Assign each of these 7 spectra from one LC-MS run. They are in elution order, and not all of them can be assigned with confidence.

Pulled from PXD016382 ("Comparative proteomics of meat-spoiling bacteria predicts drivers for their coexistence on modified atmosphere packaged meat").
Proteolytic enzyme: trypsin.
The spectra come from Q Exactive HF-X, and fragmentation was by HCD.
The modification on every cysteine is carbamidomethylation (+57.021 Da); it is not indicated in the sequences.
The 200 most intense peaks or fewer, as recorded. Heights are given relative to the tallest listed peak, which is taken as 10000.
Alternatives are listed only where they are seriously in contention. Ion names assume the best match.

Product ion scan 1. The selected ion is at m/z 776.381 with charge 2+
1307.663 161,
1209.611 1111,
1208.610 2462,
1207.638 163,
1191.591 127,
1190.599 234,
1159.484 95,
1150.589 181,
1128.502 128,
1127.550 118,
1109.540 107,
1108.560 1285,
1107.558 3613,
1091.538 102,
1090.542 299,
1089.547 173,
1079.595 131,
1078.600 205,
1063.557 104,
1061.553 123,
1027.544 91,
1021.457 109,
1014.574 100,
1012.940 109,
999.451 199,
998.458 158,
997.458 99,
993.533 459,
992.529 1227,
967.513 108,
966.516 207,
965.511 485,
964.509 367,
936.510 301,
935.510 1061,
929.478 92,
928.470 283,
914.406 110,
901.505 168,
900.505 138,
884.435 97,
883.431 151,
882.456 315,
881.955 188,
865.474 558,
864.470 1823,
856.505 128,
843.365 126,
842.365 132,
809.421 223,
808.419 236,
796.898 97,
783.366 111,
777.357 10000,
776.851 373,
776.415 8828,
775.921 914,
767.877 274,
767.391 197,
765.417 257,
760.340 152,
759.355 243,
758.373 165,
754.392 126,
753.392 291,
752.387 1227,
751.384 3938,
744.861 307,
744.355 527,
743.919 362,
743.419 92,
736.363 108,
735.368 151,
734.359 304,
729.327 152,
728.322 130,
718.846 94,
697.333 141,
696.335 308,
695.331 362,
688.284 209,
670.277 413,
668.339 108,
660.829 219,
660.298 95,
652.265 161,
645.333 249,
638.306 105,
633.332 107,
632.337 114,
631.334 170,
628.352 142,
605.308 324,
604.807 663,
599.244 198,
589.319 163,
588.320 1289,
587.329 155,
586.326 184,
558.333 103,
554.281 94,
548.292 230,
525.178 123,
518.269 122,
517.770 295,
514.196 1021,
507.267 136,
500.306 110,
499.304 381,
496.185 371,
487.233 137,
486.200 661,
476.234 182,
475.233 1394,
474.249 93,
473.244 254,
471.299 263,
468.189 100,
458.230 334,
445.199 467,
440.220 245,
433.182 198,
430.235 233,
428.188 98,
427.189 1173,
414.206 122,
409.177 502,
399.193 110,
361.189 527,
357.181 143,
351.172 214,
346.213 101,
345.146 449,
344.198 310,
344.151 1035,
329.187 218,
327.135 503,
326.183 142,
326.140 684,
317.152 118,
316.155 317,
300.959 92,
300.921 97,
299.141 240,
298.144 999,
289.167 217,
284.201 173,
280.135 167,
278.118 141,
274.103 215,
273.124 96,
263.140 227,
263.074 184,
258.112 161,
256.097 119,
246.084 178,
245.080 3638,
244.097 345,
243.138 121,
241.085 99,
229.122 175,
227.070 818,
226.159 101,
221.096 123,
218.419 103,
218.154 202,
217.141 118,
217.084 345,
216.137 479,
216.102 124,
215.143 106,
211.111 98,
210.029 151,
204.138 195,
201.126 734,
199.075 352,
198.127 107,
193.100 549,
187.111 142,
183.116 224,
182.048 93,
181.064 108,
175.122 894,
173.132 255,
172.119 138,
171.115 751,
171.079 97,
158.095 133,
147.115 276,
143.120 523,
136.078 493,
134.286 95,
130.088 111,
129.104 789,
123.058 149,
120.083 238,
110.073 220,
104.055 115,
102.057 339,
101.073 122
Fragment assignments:
mz,ion
102.06,a1
136.08,immonium Y
158.10,y1-NH3
173.13,internal-VT-CO
175.12,y1
183.12,internal-VT-H2O
201.13,internal-VT
217.08,a2
227.07,b2-H2O
244.10,internal-N[+0.9840]GA
245.08,b2
246.08,b2 isotope
316.16,a3
326.14,b3-H2O
344.15,b3
345.15,internal-TN[+0.9840]GA
357.18,internal-N[+0.9840]GAI
361.19,y3
414.21,internal-INGE
427.19,b4-H2O
428.19,b4-H2O isotope
445.20,b4
475.23,y4
476.23,y4 isotope
554.28,y10 2+
588.32,y5
589.32,y5 isotope
599.24,b6-H2O
604.81,y11 2+
605.31,y11 2+ isotope
645.33,y12-H2O 2+
660.30,a7
670.28,b7-H2O
688.28,b7
734.36,y6-NH3
735.37,y6-NH3 isotope
751.38,y6
752.39,y6 isotope
753.39,y6 2nd isotope
754.39,y6 3rd isotope
783.37,b8-H2O
864.47,y7
865.47,y7 isotope
935.51,y8
936.51,y8 isotope
992.53,y9
993.53,y9 isotope
1089.55,y10-H2O
1090.54,y10-NH3
1091.54,y10-NH3 isotope
1107.56,y10
1108.56,y10 isotope
1190.60,y11-H2O
1208.61,y11
1209.61,y11 isotope
Peptide call: EDVTN[+0.9840]GAIYINGER, near certain, 99%

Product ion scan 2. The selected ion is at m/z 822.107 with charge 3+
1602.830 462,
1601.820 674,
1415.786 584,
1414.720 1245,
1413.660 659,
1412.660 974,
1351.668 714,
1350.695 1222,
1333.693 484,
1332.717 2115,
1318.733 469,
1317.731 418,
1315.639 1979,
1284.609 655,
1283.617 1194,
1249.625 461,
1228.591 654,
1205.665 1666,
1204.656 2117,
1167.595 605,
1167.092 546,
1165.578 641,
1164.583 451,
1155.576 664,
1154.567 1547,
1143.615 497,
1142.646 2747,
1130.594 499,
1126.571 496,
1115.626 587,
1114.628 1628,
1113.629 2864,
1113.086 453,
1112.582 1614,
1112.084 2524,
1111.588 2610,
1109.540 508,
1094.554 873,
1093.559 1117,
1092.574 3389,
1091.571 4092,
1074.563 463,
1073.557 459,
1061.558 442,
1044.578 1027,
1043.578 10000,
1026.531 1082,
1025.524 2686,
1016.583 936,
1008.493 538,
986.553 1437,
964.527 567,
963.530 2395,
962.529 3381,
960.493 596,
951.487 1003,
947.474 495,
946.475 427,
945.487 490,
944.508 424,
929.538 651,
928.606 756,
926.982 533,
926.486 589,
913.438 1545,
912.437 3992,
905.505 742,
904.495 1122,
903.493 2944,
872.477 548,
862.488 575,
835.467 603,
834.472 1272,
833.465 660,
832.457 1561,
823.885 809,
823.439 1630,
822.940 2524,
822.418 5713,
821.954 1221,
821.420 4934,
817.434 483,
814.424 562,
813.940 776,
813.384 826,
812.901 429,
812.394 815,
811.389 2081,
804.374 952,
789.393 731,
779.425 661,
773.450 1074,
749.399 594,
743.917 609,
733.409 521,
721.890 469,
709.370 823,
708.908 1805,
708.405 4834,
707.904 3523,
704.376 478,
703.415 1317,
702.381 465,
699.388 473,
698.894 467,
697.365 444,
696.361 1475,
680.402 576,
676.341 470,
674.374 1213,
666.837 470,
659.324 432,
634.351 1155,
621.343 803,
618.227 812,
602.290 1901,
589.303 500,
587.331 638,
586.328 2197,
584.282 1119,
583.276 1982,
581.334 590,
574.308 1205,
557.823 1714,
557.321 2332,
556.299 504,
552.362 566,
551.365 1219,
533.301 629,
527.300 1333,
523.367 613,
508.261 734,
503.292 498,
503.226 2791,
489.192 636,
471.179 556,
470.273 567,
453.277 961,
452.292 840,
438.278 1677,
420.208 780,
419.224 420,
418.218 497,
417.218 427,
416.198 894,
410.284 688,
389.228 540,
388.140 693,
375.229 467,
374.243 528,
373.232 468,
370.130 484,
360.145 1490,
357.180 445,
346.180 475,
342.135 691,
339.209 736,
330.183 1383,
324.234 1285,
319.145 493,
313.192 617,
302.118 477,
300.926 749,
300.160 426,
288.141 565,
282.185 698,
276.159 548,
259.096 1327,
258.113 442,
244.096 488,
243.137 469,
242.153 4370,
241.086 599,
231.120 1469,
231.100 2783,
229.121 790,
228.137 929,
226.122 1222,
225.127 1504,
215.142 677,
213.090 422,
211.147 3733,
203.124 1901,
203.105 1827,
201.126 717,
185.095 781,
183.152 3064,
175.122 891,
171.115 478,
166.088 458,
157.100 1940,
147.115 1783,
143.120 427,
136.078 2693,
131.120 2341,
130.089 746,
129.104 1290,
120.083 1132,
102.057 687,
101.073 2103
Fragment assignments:
mz,ion
101.07,immonium Q
102.06,immonium E
129.10,y1-H2O
130.09,y1-NH3
147.12,y1
225.13,b2-NH3
242.15,b2
313.19,b3
374.24,y3
503.29,y4
557.32,y10 2+
557.82,y10 2+ isotope
666.84,b13-H2O 2+
703.42,y6
749.40,b7
832.46,y7
833.47,y7 isotope
862.49,b8
903.49,y8
904.50,y8 isotope
905.51,y8 2nd isotope
926.49,y17 2+
926.98,y17 2+ isotope
1016.58,y9
1111.59,y21 2+
1112.08,y21 2+ isotope
1112.58,y21 2+ 2nd isotope
1113.09,y21 2+ 3rd isotope
1113.63,y10
1114.63,y10 isotope
1115.63,y10 2nd isotope
1167.09,y22-NH3 2+
1167.60,y22-NH3 2+ isotope
1249.63,b12
1350.70,b13
1601.82,y15
1602.83,y15 isotope
Peptide call: IQADAIHIGQSDTPLAETVEQVK isolated at M+1, very likely, 90%

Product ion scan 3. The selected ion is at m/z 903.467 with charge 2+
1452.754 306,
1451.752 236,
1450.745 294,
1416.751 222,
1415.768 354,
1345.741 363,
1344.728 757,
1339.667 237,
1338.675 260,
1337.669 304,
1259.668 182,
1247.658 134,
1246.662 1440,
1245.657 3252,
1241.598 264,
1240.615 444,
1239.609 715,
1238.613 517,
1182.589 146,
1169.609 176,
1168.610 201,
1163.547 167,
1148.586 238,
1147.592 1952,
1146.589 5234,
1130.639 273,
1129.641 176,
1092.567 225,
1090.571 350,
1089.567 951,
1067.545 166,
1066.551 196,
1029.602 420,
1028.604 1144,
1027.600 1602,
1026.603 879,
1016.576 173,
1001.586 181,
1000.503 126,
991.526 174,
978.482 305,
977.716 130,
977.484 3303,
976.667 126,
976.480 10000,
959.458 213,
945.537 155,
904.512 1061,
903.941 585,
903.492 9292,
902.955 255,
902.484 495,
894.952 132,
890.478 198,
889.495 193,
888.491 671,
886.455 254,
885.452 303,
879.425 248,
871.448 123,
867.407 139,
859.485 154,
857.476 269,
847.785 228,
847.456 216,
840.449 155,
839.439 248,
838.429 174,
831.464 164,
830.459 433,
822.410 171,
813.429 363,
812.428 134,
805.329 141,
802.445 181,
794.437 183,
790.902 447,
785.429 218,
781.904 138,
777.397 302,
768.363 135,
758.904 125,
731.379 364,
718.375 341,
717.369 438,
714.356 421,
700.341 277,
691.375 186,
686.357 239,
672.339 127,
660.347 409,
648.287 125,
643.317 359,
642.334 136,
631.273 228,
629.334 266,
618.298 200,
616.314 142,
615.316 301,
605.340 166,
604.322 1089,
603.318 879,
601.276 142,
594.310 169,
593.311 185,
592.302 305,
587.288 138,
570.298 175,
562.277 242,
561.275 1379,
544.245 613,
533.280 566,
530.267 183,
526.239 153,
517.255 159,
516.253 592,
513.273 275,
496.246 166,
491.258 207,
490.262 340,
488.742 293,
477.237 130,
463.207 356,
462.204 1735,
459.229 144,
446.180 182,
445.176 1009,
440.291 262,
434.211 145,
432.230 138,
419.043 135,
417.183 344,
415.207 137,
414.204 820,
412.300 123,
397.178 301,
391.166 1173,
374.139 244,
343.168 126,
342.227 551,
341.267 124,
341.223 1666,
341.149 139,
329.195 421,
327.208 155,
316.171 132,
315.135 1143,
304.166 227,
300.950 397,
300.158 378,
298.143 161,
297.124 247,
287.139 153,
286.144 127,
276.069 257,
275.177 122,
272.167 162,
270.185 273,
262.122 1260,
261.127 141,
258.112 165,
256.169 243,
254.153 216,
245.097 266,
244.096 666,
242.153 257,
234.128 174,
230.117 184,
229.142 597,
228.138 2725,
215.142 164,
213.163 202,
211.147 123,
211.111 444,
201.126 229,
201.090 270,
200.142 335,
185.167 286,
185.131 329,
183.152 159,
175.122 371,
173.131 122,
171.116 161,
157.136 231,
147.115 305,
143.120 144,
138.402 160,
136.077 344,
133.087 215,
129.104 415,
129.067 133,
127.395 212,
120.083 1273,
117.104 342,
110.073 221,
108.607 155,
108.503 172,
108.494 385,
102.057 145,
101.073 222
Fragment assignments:
mz,ion
102.06,immonium E
120.08,immonium F
136.08,immonium Y
143.12,internal-AV-CO
171.12,internal-AV
175.12,y1
183.15,internal-LP-CO
201.09,internal-EA
211.15,internal-LP
234.13,a2
244.10,internal-NE
245.10,internal-NE isotope
256.17,internal-VVG
262.12,b2
270.19,internal-AVV
297.12,internal-NEA-H2O
300.16,internal-EAV
315.14,internal-NEA
327.21,internal-AVVG
329.20,y3
374.14,b3-NH3
391.17,b3
414.20,internal-NEAV
415.21,internal-NEAV isotope
434.21,a4
445.18,b4-NH3
446.18,b4-NH3 isotope
462.20,b4
463.21,b4 isotope
488.74,y9 2+
533.28,a5
544.25,b5-NH3
561.28,b5
562.28,b5 isotope
642.33,b6-H2O
643.32,b6-NH3
648.29,internal-PGGCYL
660.35,b6
700.34,b7-NH3
717.37,b7
718.38,b7 isotope
813.43,b8-NH3
822.41,y7
830.46,b8
831.46,b8 isotope
879.43,y8
894.95,p-NH3 2+
959.46,y9-NH3
976.48,y9
977.48,y9 isotope
978.48,y9 2nd isotope
1089.57,y10
1090.57,y10 isotope
1146.59,y11
1147.59,y11 isotope
1148.59,y11 2nd isotope
1245.66,y12
1246.66,y12 isotope
1247.66,y12 2nd isotope
1344.73,y13
1345.74,y13 isotope
1415.77,y14
Peptide call: FNEAVVGLPGGCYLGPR, near certain, 99%

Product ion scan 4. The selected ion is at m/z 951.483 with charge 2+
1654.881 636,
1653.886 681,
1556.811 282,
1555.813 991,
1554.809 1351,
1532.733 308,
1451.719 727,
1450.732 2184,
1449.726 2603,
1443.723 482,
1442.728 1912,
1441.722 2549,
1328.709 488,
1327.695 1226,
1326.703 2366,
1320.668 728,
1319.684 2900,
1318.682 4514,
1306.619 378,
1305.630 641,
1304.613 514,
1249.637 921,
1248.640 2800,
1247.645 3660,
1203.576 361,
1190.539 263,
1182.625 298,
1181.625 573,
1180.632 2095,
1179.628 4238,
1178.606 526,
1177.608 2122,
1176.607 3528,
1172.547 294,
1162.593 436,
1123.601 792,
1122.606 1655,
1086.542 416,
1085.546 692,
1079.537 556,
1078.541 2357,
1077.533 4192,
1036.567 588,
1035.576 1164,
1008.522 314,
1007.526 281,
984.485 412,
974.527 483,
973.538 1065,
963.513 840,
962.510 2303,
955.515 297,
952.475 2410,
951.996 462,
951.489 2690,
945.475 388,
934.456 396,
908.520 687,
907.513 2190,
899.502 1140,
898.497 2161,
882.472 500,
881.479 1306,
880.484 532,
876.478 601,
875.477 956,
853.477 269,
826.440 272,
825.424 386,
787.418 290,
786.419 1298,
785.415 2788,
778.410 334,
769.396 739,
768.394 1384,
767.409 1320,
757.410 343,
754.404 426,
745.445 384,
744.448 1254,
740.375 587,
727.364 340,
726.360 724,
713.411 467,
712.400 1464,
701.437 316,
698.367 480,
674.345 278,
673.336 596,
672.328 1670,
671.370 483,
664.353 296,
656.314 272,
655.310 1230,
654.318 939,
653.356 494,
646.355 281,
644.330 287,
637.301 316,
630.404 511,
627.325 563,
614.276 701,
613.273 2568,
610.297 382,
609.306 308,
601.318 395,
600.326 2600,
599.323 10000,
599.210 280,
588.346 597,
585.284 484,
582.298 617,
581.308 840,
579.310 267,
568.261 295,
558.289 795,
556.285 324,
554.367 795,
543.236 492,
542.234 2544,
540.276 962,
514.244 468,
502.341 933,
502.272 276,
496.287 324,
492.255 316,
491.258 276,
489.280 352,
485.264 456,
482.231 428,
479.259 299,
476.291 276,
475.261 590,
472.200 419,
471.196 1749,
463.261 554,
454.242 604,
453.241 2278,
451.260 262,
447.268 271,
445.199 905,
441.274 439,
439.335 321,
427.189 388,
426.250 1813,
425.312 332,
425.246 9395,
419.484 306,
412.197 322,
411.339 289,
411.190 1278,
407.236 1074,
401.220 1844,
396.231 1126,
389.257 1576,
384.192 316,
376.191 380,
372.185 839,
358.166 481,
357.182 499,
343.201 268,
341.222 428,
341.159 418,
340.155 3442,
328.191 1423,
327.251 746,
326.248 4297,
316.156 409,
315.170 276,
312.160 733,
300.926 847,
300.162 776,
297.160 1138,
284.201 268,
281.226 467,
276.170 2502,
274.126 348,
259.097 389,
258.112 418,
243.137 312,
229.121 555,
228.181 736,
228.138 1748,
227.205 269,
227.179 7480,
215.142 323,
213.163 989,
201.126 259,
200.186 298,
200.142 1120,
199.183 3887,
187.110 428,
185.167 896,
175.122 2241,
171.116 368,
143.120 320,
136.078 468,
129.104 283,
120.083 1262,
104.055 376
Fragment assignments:
mz,ion
104.06,immonium M
136.08,immonium Y
175.12,y1
201.13,a2
229.12,b2
274.13,internal-MAA
312.16,a3
340.16,b3
341.16,b3 isotope
357.18,internal-AAVD
384.19,y3-NH3
401.22,y3
425.25,a4
426.25,a4 isotope
453.24,b4
454.24,b4 isotope
471.20,internal-DE[-18.0106]LM
472.20,internal-DE[-18.0106]LM isotope
475.26,internal-YIPT
502.27,y4
581.31,y5-H2O
582.30,y5-NH3
599.32,y5
600.33,y5 isotope
698.37,a7
726.36,b7
727.36,b7 isotope
825.42,b8
875.48,y7
876.48,y7 isotope
945.48,y8-NH3
951.49,p 2+
952.00,p 2+ isotope
962.51,y8
963.51,y8 isotope
1077.53,y9
1078.54,y9 isotope
1079.54,y9 2nd isotope
1172.55,b11-H2O
1176.61,y10
1177.61,y10 isotope
1178.61,y10 2nd isotope
1247.65,y11
1248.64,y11 isotope
1249.64,y11 2nd isotope
1318.68,y12
1319.68,y12 isotope
1449.73,y13
1450.73,y13 isotope
Peptide call: IDE[-18.0106]LMAAVDSYIPTPER, likely, 75% / ID[-18.0106]ELMAAVDSYIPTPER, long shot, 10%
Positional isomers that this scan does not fully resolve.

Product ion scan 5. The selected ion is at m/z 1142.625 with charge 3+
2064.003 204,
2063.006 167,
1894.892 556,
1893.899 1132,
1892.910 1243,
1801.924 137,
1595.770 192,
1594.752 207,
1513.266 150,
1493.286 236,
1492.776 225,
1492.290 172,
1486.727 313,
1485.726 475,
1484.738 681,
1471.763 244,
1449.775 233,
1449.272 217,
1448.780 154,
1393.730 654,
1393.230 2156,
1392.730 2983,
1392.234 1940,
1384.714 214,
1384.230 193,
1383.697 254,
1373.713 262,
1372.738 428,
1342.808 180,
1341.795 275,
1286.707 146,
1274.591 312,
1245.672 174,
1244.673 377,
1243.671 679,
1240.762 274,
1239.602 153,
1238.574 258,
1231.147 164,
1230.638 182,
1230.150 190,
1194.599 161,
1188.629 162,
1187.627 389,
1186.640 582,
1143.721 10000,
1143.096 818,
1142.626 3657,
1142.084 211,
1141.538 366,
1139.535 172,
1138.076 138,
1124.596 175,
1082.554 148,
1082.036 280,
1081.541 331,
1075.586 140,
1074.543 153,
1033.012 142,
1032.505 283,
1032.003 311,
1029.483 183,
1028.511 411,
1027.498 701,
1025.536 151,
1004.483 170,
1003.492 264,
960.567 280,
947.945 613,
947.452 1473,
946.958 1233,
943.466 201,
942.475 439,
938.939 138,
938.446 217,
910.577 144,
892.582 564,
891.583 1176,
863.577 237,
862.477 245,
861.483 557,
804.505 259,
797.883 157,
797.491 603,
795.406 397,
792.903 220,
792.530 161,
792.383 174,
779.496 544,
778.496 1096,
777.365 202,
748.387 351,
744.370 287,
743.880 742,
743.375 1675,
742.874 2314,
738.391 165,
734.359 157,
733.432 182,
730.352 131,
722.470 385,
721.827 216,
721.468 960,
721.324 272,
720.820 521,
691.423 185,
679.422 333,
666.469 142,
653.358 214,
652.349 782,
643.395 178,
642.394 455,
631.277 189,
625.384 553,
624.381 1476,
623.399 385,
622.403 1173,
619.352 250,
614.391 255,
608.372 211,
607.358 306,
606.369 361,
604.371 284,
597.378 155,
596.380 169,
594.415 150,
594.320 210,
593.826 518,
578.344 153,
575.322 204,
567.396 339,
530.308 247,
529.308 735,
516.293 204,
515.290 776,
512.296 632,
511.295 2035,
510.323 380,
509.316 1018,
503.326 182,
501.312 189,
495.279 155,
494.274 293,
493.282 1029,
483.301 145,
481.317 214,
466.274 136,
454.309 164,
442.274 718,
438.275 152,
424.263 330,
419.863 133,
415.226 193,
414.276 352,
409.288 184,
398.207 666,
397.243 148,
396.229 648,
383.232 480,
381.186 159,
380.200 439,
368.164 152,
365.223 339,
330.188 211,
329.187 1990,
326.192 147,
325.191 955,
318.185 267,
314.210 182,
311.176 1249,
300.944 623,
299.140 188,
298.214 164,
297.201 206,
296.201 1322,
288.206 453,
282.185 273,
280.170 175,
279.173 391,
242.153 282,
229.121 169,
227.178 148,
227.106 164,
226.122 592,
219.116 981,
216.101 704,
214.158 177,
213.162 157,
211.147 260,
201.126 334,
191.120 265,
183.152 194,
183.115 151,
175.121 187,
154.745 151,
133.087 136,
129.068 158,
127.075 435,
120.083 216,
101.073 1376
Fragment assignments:
mz,ion
101.07,immonium Q
183.12,b2-H2O
201.13,b2
296.20,internal-LSI-H2O
297.20,internal-LSI-H2O isotope
298.21,internal-ALL
299.14,internal-PNS
311.18,b3-H2O
314.21,internal-LSI
325.19,internal-PQV
326.19,internal-PQV isotope
329.19,b3
330.19,b3 isotope
396.23,internal-PQVA
414.28,a4
424.26,b4-H2O
438.28,internal-IPQV
442.27,b4
501.31,a5
509.32,internal-PQVAL
510.32,internal-PQVAL isotope
511.30,b5-H2O
512.30,b5-H2O isotope
515.29,y5
516.29,y5 isotope
529.31,b5
530.31,b5 isotope
614.39,a6
622.40,internal-PQVALL
624.38,b6-H2O
625.38,b6-H2O isotope
642.39,b6
643.40,b6 isotope
652.35,y6
653.36,y6 isotope
797.88,y14 2+
938.45,y17-NH3 2+
946.96,y17 2+
947.45,y17 2+ isotope
1003.49,y18 2+
1027.50,y9
1032.00,y19 2+
1032.51,y19 2+ isotope
1033.01,y19 2+ 2nd isotope
1075.59,y30 3+
1081.54,y20 2+
1082.04,y20 2+ isotope
1138.08,y21 2+
1230.15,y23 2+
1383.70,y12
1392.23,y26 2+
1392.73,y26 2+ isotope
1393.23,y26 2+ 2nd isotope
1393.73,y26 2+ 3rd isotope
1448.78,y27 2+
1449.27,y27 2+ isotope
1449.78,y27 2+ 2nd isotope
1492.29,y28 2+
1594.75,y14
1892.91,y17
1893.90,y17 isotope
1894.89,y17 2nd isotope
2063.01,y19
2064.00,y19 isotope
Peptide call: LSQLSIPQVALLVGIPNSPNELNPYDHPEAAK isolated at M+1, very likely, 90%

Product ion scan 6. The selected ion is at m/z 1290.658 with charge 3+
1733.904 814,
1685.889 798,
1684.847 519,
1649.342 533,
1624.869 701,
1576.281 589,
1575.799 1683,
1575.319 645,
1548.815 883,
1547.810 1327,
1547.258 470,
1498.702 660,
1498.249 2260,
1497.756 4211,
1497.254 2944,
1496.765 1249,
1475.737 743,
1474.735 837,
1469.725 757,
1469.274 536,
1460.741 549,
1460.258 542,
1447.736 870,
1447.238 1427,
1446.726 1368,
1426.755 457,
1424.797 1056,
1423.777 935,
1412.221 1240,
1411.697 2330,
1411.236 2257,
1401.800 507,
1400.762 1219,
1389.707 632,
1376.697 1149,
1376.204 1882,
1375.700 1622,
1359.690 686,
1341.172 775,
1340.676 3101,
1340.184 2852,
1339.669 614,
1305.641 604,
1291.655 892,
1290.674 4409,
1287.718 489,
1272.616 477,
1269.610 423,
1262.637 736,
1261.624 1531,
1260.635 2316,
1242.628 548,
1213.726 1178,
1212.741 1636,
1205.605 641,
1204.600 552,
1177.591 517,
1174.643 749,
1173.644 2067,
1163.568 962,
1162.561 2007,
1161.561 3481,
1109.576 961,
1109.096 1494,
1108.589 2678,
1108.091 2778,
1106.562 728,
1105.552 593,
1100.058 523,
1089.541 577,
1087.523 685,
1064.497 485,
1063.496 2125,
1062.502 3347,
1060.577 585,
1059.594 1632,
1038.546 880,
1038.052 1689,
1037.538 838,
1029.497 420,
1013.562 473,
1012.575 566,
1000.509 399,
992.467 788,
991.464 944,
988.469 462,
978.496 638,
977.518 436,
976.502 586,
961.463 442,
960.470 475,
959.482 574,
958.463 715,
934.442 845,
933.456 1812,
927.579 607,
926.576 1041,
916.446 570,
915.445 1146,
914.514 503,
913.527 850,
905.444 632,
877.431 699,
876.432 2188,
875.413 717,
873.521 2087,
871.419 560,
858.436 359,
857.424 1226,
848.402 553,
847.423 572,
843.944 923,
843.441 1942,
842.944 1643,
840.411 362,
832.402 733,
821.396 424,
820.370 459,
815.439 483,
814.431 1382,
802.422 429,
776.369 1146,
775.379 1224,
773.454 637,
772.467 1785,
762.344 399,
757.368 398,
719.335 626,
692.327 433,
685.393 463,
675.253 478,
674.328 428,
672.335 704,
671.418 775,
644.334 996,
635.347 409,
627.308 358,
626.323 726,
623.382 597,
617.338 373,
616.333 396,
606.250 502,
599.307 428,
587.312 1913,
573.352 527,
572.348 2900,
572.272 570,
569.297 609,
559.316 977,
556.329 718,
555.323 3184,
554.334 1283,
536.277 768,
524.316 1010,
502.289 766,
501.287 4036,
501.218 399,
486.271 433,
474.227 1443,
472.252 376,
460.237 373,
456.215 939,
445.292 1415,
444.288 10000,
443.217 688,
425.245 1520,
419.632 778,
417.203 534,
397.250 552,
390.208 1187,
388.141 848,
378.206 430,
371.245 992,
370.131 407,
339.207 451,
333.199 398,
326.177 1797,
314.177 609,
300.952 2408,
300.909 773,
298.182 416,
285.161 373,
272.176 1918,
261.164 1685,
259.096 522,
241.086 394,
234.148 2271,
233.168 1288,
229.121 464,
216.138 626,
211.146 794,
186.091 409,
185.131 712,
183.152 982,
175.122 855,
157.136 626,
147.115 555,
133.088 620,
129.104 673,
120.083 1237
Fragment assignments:
mz,ion
120.08,immonium F
129.10,y1-H2O
147.12,y1
216.14,y2-H2O
234.15,y2
298.18,internal-PIS
314.18,internal-VVN[+0.9840]
339.21,internal-QPI
417.20,b4
444.29,y4
445.29,y4 isotope
456.22,b5-H2O
474.23,b5
554.33,y5-H2O
555.32,y5-NH3
556.33,y5-NH3 isotope
559.32,a6
569.30,b6-H2O
572.35,y5
573.35,y5 isotope
587.31,b6
626.32,b7-H2O
644.33,b7
671.42,y6
757.37,b8-H2O
772.47,y7
775.38,b8
832.40,b9
873.52,y8
933.46,b10
1059.59,y9
1087.52,b12
1173.64,y10
1174.64,y10 isotope
1340.18,y24-NH3 2+
1340.68,y24-NH3 2+ isotope
1341.17,y24-NH3 2+ 2nd isotope
1400.76,y12
1412.22,y26-NH3 2+
1460.26,y27-H2O 2+
1460.74,y27-NH3 2+
1733.90,y15
Peptide call: SDITGIGMGTPGSINYTDGTVVN[+0.9840]AFNLNWTTVQPISK, toss-up, 50% / SDITGIGMGTPGSINYTDGTVVNAFNLNWTTVQPISK isolated at M+1, long shot, 30%
Either deamidation, or the instrument picked a heavier isotope.

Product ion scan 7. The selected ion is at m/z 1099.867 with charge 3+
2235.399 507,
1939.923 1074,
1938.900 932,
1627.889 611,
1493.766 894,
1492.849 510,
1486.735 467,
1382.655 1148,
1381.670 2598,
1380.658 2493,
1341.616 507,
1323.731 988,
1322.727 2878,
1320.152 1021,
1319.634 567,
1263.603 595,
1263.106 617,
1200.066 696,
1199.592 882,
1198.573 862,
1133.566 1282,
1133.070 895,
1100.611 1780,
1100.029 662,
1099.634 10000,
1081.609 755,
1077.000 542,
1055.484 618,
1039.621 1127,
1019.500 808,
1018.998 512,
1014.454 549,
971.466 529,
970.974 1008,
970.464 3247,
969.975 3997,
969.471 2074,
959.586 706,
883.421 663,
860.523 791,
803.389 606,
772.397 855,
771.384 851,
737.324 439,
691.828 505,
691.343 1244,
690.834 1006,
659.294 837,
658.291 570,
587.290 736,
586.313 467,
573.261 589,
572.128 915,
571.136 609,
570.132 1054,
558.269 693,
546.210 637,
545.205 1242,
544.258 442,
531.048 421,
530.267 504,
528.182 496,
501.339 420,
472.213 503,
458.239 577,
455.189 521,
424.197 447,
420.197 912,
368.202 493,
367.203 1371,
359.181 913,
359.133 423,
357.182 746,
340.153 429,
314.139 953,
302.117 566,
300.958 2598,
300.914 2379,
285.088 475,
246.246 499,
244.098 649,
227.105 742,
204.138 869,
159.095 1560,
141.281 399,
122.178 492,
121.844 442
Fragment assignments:
mz,ion
159.10,immonium W
204.14,y2
302.12,b2
314.14,internal-PES
357.18,internal-NEL
367.20,y3
472.21,internal-DNEL
528.18,b4-NH3
545.21,b4
546.21,b4 isotope
558.27,internal-PESML
658.29,b5
659.29,b5 isotope
690.83,y12 2+
771.38,b6
969.47,y17 2+
969.98,y17 2+ isotope
1019.00,y18 2+
1019.50,y18 2+ isotope
1055.48,y9
1198.57,y21 2+
1263.11,y22 2+
1263.60,y22 2+ isotope
1319.63,y23 2+
1341.62,b11-NH3
1380.66,y12
1381.67,y12 isotope
Peptide call: WDNELLEMLN[+0.9840]VPESMLPEVHDSSYVYGK isolated at M+2, very likely, 90%